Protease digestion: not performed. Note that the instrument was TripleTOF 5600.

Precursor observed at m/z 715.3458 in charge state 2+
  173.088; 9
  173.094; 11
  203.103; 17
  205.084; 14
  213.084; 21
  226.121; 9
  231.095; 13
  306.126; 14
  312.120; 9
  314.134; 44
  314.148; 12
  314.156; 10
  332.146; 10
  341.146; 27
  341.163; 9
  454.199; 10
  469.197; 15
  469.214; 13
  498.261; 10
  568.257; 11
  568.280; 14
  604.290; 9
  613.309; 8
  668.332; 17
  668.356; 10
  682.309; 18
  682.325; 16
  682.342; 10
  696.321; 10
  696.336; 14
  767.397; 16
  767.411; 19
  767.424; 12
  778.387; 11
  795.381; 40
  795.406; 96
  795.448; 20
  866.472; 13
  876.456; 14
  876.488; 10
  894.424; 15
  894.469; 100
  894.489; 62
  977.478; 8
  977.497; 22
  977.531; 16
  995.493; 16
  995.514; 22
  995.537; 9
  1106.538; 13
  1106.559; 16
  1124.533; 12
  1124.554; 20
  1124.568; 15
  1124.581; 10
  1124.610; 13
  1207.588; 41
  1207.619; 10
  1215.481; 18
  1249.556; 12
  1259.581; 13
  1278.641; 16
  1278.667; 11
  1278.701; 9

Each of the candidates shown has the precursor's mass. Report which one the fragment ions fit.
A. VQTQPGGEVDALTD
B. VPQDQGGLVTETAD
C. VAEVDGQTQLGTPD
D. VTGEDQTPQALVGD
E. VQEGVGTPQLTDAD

Selected: B, VPQDQGGLVTETAD. Count of matched b and y ions: 1 for A, 8 for B, 3 for C, 0 for D and 1 for E.

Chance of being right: 0.98
Labelled peaks: 205.084 -> y2 | 306.126 -> y3 | 568.280 -> b5 | 682.309 -> b7 | 795.406 -> b8 | 894.469 -> b9 | 995.514 -> b10 | 1124.554 -> b11 | 778.387 -> b8-NH3 | 876.456 -> b9-H2O | 977.497 -> b10-H2O | 1106.538 -> b11-H2O | 1207.588 -> b12-H2O | 1278.641 -> b13-H2O | 866.472 -> a9 | 314.134 -> int. TET-H2O | 332.146 -> int. TET | 341.146 -> int. PQD